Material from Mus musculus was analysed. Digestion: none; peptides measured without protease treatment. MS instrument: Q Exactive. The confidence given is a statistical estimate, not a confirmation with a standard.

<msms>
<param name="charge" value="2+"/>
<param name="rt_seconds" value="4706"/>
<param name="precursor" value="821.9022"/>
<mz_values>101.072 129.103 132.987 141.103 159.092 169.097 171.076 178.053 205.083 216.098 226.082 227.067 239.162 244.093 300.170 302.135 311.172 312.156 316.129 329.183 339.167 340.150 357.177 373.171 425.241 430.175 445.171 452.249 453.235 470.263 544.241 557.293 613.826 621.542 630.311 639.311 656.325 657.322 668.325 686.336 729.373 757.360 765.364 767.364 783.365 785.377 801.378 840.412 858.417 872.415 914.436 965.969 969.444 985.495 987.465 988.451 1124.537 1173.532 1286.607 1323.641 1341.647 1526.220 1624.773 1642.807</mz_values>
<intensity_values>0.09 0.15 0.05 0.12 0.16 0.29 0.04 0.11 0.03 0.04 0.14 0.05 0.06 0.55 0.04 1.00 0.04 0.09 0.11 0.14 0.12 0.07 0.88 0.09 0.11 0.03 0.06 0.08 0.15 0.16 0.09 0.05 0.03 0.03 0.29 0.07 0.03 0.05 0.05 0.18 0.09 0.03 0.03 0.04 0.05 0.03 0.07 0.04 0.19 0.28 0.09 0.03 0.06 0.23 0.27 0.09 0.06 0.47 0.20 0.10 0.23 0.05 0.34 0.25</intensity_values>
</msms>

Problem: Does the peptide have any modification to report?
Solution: Nope.

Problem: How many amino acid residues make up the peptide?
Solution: 14 residues in total.

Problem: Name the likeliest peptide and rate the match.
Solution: QDILWEEVKEAPAD
Confidence: 99%

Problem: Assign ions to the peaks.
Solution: 205.083 y2 +AD, 302.135 y3 +P, 373.171 y4 +A, 630.311 y6 +KE, 729.373 y7 +V, 858.417 y8 +E, 987.465 y9 +E, 1173.532 y10 +W, 1286.607 y11 +L, 244.093 b2 +QD, 357.177 b3 +I, 470.263 b4 +L, 785.377 b6 +WE, 914.436 b7 +E, 1341.647 b11, 840.412 y8-H2O, 969.444 y9-H2O, 226.082 b2-H2O, 227.067 b2-NH3, 339.167 b3-H2O, 340.150 b3-NH3, 452.249 b4-H2O, 453.235 b4-NH3, 639.311 b5-NH3, 767.364 b6-H2O, 1323.641 b11-H2O, 101.072 a1, 216.098 a2, 329.183 a3, 141.103 internal AP-CO, 169.097 internal AP, 300.170 internal LW, 316.129 internal WE, 445.171 internal WEE, 544.241 internal WEEV, 159.092 Imm-W

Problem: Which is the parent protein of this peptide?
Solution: Appetite-regulating hormone (Ghrl, Q9EQX0), residues 103 to 116.

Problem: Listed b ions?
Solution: b2, b3, b4, b6, b7 and b11.

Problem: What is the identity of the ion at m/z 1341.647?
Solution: Ion: b11. m/z: 1341.647. Corresponds to the first 11 residues (QDILWEEVKEA), charge 1+.

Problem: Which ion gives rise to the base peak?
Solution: The ion at m/z 302.135 is y3, corresponding to the last 3 residues (PAD), charge 1+.